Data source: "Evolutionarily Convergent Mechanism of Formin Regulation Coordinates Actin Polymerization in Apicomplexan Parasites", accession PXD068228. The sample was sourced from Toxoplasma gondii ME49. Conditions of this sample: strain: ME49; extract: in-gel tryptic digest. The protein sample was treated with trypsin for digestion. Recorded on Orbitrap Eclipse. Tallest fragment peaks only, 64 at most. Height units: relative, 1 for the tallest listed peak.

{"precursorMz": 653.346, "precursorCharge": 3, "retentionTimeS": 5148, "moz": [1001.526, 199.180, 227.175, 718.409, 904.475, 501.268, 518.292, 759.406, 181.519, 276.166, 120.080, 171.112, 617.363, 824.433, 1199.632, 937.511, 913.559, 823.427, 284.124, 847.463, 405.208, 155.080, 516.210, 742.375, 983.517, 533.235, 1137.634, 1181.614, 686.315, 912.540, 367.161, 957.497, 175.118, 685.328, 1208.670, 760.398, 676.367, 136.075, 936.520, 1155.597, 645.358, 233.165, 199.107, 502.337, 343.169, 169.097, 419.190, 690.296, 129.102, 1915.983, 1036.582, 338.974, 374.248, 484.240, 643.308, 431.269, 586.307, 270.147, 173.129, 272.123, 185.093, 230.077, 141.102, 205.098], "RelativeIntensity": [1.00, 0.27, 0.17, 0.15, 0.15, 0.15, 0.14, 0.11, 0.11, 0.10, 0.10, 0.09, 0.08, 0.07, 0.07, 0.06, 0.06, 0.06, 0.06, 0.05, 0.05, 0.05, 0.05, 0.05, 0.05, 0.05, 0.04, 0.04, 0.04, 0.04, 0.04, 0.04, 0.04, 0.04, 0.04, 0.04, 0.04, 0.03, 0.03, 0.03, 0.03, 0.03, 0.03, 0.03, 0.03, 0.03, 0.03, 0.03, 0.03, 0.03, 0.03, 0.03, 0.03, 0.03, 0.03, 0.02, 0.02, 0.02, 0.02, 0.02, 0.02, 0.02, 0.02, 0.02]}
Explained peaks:
ion	m/z
y1	175.118
y2	276.166
y3	405.208
y4	518.292
y5	617.363
y6	718.409
y7	847.463
y8	904.475
y9	1001.526
y9^2+	501.268
y11	1199.632
b2	227.175
b3	374.248
b4	431.269
b6	645.358
b7	759.406
b9	957.497
y9-H2O	983.517
y11-H2O	1181.614
b7-NH3	742.375
a2	199.180
int. PG	155.080
int. PT-CO	171.112
int. PT	199.107
int. FG	205.098
int. DN	230.077
int. GVD	272.123
int. PGE	284.124
int. FGVD	419.190
int. PGETV	484.240
imm F	120.080
Candidates, best first: {"LLFGVDNPTPGETVIETR": "confident"}
Calculated mass: 1957.0157 Da; Share of listed intensity explained: 72%; Measured neutral mass: 1957.016 Da; Residues whose order the peaks leave open: V5-D6, P8-T9